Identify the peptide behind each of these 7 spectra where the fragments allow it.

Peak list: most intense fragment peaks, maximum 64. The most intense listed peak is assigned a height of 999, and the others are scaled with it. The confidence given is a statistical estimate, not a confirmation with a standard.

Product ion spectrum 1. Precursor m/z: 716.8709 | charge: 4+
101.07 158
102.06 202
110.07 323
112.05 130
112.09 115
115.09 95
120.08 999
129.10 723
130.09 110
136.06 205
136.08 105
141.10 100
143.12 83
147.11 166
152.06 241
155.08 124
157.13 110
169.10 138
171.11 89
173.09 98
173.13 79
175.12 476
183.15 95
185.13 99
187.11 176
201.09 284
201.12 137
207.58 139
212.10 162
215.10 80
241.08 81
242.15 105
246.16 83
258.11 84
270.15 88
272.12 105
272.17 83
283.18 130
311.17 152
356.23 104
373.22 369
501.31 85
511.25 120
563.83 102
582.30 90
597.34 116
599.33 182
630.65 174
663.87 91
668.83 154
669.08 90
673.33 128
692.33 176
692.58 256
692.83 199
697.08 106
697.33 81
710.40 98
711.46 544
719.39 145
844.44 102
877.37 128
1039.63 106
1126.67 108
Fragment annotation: -
First choice: no confident match

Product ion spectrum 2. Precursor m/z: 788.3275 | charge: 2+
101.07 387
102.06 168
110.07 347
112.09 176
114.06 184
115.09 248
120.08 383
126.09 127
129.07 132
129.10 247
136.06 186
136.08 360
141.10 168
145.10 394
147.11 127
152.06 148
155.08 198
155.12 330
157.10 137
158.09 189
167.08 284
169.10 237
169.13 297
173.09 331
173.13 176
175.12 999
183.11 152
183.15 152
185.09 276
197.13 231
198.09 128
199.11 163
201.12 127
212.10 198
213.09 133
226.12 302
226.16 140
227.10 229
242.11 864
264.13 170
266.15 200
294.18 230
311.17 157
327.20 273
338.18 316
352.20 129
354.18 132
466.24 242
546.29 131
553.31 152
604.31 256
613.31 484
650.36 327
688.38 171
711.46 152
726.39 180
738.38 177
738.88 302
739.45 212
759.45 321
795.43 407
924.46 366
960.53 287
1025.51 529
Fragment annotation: 101.07 (imm(Q)) | 102.06 (imm(E)) | 112.09 (imm(R-17)) | 120.08 (imm(F)) | 136.08 (imm(Y)) | 145.10 (a2) | 155.08 (b2-18) | 158.09 (y1-17) | 173.09 (b2) | 175.12 (y1) | 242.11 (b3-98) | 338.18 (y2) | 466.24 (y3) | 613.31 (y4) | 726.39 (y5) | 924.46 (y7-98) | 1025.51 (y8-98)
First choice: TAS[Phospho]LTES[Phospho]IFQYR
Assignment confidence: highly likely
Could also be: n/a

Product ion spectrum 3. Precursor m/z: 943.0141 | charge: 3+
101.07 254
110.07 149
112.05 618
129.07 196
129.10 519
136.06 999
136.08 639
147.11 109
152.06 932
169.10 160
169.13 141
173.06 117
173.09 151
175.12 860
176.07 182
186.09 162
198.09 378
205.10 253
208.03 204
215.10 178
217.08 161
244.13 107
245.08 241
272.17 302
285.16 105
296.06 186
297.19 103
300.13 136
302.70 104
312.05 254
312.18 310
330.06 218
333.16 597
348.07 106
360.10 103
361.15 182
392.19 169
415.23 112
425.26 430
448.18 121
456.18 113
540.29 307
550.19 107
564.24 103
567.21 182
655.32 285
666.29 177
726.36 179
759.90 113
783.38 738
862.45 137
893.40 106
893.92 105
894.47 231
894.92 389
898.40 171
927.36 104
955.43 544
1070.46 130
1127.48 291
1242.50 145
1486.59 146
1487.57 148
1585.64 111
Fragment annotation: -
First choice: unidentified

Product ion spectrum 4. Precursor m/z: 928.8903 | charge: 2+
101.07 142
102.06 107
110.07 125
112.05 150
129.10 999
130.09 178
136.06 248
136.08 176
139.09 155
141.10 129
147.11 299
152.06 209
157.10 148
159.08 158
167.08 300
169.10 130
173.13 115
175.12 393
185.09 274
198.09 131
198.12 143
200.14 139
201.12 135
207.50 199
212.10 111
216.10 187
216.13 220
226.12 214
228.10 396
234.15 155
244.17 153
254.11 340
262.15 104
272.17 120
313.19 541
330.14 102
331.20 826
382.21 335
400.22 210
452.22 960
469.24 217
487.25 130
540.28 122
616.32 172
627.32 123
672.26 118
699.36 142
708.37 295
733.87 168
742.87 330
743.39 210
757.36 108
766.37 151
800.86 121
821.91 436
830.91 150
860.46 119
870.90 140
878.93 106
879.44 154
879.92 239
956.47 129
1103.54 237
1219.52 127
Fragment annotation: 102.06 (imm(E)) | 129.10 (y1-18) | 130.09 (y1-17) | 147.11 (y1) | 159.08 (b2) | 216.13 (y2-18) | 228.10 (b3-98) | 234.15 (y2) | 313.19 (y3-18) | 331.20 (y3) | 400.22 (y4-98) | 452.22 (b9-98^2) | 487.25 (y5-98) | 540.28 (b6-98) | 672.26 (y6) | 757.36 (y14-18^2) | 766.37 (y14^2) | 800.86 (y15-98^2) | 1219.52 (y11)
First choice: SAS[Phospho]PSKFESLASSS[Phospho]PSK
Assignment confidence: about even
Could also be: SASPSKFES[Phospho]LASSS[Phospho]PSK (less likely); SASPS[Phospho]KFESLASSS[Phospho]PSK (less likely)
Positional isomers that this scan does not fully resolve.

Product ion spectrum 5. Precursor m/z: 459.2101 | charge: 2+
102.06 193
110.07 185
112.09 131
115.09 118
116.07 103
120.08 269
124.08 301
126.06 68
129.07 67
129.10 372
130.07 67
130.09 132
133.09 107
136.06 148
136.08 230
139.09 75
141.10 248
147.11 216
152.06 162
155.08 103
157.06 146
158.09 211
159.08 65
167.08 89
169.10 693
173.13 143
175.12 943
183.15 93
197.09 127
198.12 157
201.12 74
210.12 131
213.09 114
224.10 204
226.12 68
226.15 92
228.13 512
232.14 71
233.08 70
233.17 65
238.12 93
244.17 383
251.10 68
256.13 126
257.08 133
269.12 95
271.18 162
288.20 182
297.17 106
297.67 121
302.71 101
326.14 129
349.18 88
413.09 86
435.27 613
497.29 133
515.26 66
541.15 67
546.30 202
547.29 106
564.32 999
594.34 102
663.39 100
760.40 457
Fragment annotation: 102.06 (imm(E)) | 112.09 (imm(R-17)) | 120.08 (imm(F)) | 157.06 (b2-98) | 158.09 (y1-17) | 175.12 (y1) | 256.13 (b3-98) | 271.18 (y2-17) | 288.20 (y2) | 435.27 (y3) | 546.30 (y4-18) | 547.29 (y4-17) | 564.32 (y4) | 663.39 (y5)
First choice: SS[Phospho]VEFLR
Assignment confidence: about even
Could also be: S[Phospho]SVEFLR (about even)
Positional isomers that this scan does not fully resolve.

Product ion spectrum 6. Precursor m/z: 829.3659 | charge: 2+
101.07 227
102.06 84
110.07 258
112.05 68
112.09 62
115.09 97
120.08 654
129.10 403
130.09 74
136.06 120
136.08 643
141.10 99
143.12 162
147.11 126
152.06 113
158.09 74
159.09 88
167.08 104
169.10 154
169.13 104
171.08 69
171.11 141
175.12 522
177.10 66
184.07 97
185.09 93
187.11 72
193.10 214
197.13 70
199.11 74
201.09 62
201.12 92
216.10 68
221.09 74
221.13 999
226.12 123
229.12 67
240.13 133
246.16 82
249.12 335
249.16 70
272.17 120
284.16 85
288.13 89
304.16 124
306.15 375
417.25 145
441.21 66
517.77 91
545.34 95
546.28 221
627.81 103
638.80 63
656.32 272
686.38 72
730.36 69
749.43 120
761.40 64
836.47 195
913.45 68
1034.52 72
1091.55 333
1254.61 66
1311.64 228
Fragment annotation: 102.06 (imm(E)) | 112.09 (imm(R-17)) | 120.08 (imm(F)) | 136.08 (imm(Y)) | 158.09 (y1-17) | 175.12 (y1) | 193.10 (int. GY-28) | 221.09 (int. GY) | 221.13 (a2) | 249.12 (b2) | 288.13 (b3-18) | 304.16 (y2) | 306.15 (b3) | 417.25 (y3) | 517.77 (y9-98^2) | 545.34 (y4) | 546.28 (y10-98^2) | 627.81 (y11-98^2) | 656.32 (y12-98^2) | 749.43 (y6) | 836.47 (y7) | 1034.52 (y9-98) | 1091.55 (y10-98) | 1254.61 (y11-98) | 1311.64 (y12-98)
First choice: TFGYGS[Phospho]ESGFKLER
Assignment confidence: almost certain
Could also be: n/a

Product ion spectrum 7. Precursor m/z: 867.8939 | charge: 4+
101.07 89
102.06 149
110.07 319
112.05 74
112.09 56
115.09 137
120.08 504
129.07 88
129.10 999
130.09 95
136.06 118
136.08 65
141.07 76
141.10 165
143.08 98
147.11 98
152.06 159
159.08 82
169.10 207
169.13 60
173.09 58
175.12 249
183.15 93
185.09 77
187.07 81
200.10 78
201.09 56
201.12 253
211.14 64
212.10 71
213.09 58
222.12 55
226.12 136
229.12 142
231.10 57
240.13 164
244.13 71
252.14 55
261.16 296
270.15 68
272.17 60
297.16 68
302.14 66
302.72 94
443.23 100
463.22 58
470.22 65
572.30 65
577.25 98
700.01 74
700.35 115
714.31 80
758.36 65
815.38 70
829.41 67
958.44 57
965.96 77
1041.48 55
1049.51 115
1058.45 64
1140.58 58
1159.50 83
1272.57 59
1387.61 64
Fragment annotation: -
First choice: unassigned

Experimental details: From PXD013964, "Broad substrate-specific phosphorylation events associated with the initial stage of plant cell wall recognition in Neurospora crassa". The sample was sourced from Neurospora crassa. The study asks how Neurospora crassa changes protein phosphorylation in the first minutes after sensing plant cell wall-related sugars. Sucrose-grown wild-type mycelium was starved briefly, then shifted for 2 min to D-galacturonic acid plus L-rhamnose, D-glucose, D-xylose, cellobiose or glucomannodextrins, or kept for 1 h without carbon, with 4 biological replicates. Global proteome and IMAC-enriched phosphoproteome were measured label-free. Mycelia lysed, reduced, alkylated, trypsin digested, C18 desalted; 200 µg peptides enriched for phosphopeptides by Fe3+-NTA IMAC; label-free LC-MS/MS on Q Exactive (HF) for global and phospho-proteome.